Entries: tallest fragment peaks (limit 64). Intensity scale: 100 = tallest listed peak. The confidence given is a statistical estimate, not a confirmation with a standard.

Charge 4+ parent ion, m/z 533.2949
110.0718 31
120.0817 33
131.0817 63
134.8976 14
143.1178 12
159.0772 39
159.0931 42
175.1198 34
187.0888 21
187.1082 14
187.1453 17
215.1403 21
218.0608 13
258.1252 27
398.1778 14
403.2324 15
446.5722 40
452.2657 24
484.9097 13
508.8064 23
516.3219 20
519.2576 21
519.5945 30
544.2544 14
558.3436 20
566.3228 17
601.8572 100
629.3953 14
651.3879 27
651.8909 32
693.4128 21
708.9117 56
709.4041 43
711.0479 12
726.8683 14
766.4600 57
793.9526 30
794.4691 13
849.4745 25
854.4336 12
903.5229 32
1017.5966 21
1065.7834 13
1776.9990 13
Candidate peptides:
1) SAAWQGLDVSVLHHLILDR: 99%
Calculated monoisotopic mass: 2129.1382 Da | Precursor mass error: +5.8 ppm | Share of listed intensity explained: 65% | Neutral mass: 2129.150 Da
Interpreted peaks: 175.1198 = y1, 403.2324 = y3, 516.3219 = y4, 629.3953 = y5, 766.4600 = y6, 903.5229 = y7, 452.2657 = y7++, 508.8064 = y8++, 558.3436 = y9++, 601.8572 = y10++, 651.3879 = y11++, 708.9117 = y12++, 793.9526 = y14++, 159.0772 = b2, 544.2544 = b5, 849.4745 = y15-NH3++, 398.1778 = b4-H2O, 131.0817 = a2, 187.1082 = internal VS, 258.1252 = internal AW, 110.0718 = immonium H, 159.0931 = immonium W, 651.8909 = y11++ isotope

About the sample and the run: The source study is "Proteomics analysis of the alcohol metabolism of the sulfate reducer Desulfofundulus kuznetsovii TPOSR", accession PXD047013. Taxonomy: Desulfofundulus sp. TPOSR. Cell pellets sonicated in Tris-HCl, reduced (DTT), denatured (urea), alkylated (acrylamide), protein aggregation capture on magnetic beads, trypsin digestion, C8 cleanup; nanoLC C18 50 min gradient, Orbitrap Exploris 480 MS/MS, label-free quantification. Recorded for this sample: strain: TPOSR (DSM 110707); genome: GCF_011393055.1; material: cells; treatment: lactate (20 mM) as electron donor; time: mid-exponential phase. Proteins were cut into peptides with trypsin. MS instrument: Orbitrap Exploris 480 | fragmentation: HCD.